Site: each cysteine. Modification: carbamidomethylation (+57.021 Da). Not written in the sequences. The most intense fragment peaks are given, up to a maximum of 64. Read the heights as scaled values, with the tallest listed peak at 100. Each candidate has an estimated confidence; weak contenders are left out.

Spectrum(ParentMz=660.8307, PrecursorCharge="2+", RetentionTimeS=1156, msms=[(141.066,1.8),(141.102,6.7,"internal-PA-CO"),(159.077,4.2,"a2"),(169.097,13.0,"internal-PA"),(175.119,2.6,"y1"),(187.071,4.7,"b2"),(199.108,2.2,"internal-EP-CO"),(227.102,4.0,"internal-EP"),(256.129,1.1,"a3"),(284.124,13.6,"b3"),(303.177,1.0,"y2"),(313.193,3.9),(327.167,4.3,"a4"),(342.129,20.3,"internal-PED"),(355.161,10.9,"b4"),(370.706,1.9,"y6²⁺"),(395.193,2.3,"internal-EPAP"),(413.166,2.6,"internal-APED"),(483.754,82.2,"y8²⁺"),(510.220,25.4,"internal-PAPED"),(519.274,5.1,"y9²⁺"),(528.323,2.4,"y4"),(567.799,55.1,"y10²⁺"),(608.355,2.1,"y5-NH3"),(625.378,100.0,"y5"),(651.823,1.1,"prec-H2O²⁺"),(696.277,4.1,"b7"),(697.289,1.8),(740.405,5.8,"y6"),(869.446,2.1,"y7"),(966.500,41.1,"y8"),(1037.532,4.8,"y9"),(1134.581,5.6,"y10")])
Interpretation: GEPAPEDPPKQR
Estimated probability: 0.99
Modifications: none
Molecular formula: C56H89N17O20
Precursor error: -0.1 ppm
Organism: Homo sapiens
Neutral mass: 1319.647 Da
Order not shown by the fragments: G1-E2, P9-K10

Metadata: The origin of the sample is Homo sapiens. Proteins were cut into peptides with trypsin. Precursor fragmentation: HCD.